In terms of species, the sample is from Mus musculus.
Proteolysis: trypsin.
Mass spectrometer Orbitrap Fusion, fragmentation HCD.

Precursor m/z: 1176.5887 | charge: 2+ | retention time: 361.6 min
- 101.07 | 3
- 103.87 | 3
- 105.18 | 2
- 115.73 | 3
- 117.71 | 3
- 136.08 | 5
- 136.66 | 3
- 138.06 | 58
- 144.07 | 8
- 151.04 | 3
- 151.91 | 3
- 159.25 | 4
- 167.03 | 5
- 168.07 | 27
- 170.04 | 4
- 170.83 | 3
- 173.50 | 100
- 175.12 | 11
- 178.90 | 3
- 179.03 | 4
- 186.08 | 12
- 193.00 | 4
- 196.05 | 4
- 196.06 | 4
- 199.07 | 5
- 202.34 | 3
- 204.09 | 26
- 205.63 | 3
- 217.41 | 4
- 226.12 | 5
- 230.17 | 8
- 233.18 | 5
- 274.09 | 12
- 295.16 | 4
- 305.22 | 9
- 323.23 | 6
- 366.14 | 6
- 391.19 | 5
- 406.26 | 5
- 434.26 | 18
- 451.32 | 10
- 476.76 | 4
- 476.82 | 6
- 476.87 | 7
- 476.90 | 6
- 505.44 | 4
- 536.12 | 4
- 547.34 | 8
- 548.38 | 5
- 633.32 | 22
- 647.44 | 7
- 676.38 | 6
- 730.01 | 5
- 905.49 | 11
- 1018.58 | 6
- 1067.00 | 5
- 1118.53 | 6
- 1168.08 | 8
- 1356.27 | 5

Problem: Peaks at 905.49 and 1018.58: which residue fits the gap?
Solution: Gap: 113.09 | Match: leucine or isoleucine (L/I) | Residue mass: 113.08

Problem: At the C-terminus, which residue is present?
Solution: R = arginine.

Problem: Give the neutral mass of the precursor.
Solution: 2351.163 Da, i.e. (m/z − 1.00728) × 2.

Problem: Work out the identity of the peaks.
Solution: y1 +R at 175.12, y3 +SE at 391.19, y5 +LE at 633.32, y9 at 1118.53, b1 +[TMTpro]-E at 434.26, b2 +L at 547.34, b3 +E at 676.38, b5 +TQ at 905.49, b6 +I at 1018.58, a1 at 406.26, precursor-NH3++ at 1168.08, Q immonium at 101.07, whole tag at 305.22

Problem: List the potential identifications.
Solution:
* [TMTpro]-ELETQISELQEDLESER [99%]

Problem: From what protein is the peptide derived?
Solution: Myosin-9 (Myh9, Q8VDD5), residues 1108 to 1124.

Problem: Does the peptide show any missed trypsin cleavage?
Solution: No.

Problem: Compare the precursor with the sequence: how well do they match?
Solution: The calculated m/z is 1176.5905, so the error is -1.5 ppm.